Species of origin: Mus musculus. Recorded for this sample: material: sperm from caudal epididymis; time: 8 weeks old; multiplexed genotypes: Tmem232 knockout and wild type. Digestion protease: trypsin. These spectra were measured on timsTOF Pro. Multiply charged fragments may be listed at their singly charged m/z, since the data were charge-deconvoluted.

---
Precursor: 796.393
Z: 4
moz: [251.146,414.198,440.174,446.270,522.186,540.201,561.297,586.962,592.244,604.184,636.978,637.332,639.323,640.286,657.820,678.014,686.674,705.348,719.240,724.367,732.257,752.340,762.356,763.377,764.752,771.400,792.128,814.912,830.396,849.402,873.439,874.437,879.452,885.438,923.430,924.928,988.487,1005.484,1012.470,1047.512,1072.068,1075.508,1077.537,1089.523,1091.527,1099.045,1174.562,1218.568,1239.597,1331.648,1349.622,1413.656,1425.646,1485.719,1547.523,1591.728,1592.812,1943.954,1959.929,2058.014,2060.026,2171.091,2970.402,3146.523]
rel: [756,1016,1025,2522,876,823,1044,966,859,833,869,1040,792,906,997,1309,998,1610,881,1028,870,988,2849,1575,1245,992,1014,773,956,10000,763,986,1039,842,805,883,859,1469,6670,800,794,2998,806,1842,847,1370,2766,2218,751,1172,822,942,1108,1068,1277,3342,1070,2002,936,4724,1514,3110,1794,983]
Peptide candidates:
1) LVGHESEVHSVVFSHLGENLYSGGSDGTIR (90%)
Matched intensity: 50%; Cleavages seen: 12 of 29; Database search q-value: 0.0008; From protein: Sperm-associated antigen 16 protein (Spag16, Q8K450); Protein positions: 607-636; Organism: Mus musculus; Precursor neutral mass: 3181.543 Da
Interpreted peaks: 414.20 -> internal LGEN, 446.27 -> y_4, 561.30 -> y_5, 637.33 -> b_12++, 686.67 -> b_19+++, 705.35 -> y_7, 724.37 -> b_20+++, 792.13 -> p-NH3++++, 849.40 -> y_9, 879.45 -> b_16++, 988.49 -> b_9, 1012.47 -> y_10, 1075.51 -> b_10, 1077.54 -> b_20-NH3++, 1089.52 -> y_21-NH3++, 1239.60 -> y_12, 1425.65 -> y_14, 1485.72 -> y_28++, 1943.95 -> b_18, 2058.01 -> b_19, 2171.09 -> b_20, 2970.40 -> y_28